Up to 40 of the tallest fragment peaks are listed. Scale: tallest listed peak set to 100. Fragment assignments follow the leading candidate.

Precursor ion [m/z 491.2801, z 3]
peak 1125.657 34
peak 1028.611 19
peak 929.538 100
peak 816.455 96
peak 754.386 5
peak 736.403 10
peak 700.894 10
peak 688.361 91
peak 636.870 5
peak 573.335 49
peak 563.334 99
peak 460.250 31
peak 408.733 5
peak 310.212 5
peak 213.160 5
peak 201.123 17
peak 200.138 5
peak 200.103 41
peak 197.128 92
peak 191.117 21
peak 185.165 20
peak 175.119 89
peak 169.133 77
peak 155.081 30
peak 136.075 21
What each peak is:
169.133 → internal PV-CO
175.119 → y1
185.165 → internal VI-CO
197.128 → internal PV
200.103 → b3
213.160 → internal VI
310.212 → internal PVI
408.733 → y7^2
460.250 → y4
563.334 → y10^2
573.335 → y5
636.870 → y11^2
688.361 → y6
700.894 → y13^2
816.455 → y7
929.538 → y8
1028.611 → y9
1125.657 → y10
Assignment: AGAFPVIKDLAVDR (very strong)
Mods: none
Formula: C67H110N18O19
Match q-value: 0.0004
Observed mass: 1470.818 Da

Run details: Experimental condition: organism: Homo sapiens (ancient); material: dental calculus; extract: demineralized, SP3 protein extraction. Protein digestion was performed with trypsin. The mass spectrometer was Q Exactive.